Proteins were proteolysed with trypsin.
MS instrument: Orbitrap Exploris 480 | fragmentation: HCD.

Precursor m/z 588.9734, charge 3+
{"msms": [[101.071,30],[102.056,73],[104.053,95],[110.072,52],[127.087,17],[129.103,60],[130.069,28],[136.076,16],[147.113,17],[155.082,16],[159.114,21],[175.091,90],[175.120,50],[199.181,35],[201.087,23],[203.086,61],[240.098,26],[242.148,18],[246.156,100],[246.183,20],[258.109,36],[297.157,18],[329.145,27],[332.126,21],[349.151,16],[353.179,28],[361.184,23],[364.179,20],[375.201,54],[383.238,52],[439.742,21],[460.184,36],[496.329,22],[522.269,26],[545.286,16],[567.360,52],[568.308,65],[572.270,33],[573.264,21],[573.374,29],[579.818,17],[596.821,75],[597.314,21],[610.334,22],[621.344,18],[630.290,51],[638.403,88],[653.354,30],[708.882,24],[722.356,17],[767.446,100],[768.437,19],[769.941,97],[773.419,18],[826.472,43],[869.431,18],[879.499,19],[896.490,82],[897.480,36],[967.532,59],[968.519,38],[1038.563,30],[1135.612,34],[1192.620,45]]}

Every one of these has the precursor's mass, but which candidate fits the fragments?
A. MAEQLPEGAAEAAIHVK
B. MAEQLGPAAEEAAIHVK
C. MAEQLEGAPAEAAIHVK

B, that is, MAEQLGPAAEEAAIHVK. Per candidate, the matched b and y ions number 14 for A, 21 for B and 14 for C.

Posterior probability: 99%
Fragment ions: 101.07 is immonium Q | 102.06 is immonium E | 104.05 is immonium M | 110.07 is immonium H | 127.09 is internal GP-CO | 129.10 is y1-H2O | 147.11 is y1 | 155.08 is internal GP | 175.09 is a2 | 201.09 is internal AE | 203.09 is b2 | 240.10 is internal EQ-H2O | 246.18 is y2 | 258.11 is internal EQ | 297.16 is internal GPAA | 329.15 is internal AEQ | 332.13 is b3 | 383.24 is y3 | 439.74 is y8-H2O^2+ | 460.18 is b4 | 496.33 is y4 | 545.29 is y16^3+ | 567.36 is y5 | 568.31 is y11^2+ | 573.26 is b5 | 596.82 is y12^2+ | 630.29 is b6 | 638.40 is y6 | 653.35 is y13^2+ | 708.88 is y14-NH3^2+ | 767.45 is y7 | 869.43 is b9 | 896.49 is y8 | 967.53 is y9 | 1038.56 is y10 | 1135.61 is y11 | 1192.62 is y12